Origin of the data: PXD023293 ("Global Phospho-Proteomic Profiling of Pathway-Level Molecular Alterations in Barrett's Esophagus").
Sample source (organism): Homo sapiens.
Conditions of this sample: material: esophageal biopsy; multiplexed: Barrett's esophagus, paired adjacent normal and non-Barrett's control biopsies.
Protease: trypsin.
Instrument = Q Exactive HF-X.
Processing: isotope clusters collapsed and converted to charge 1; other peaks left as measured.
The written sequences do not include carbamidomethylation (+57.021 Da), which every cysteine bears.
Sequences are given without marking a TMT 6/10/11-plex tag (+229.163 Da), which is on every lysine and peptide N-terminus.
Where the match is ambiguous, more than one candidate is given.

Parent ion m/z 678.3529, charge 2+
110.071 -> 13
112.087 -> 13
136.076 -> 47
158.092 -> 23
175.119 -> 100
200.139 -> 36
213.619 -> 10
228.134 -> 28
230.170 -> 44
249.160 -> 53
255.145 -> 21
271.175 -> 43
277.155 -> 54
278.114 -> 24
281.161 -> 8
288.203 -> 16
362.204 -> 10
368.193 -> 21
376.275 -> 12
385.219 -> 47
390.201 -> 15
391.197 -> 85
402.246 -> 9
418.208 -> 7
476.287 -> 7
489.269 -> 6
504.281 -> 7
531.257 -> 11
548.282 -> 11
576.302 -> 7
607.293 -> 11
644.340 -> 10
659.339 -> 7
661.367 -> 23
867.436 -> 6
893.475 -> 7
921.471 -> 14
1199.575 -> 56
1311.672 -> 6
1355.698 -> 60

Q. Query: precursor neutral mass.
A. Evaluating 2 × (m/z − 1.00728) gives 1354.691 Da.

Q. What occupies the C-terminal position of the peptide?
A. Arginine (R)

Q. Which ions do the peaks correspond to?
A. y1 +R = 175.119, y7 = 867.436, b1 +C = 390.201, b2 +V = 489.269, b3 +S = 576.302, b6 +TPF = 921.471, y1-NH3 = 158.092, y2-NH3 = 255.145, y3-NH3 = 418.208, b4-H2O = 659.339, a1 = 362.204, a6 = 893.475, p = 1355.698, R-NH3 immonium = 112.087, Y immonium = 136.076, cleaved tag = 230.170

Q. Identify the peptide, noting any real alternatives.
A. CVSTPFYPR
Chance of being right: 99%

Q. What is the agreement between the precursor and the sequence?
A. With a calculated m/z of 678.3526, the error comes to +0.4 ppm.

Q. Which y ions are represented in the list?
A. y1 and y7.

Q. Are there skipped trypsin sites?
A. No missed cleavages.

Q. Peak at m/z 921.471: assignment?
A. The peak at m/z 921.471 is assigned to b6, which represents the first 6 residues (CVSTPF), charge 1+.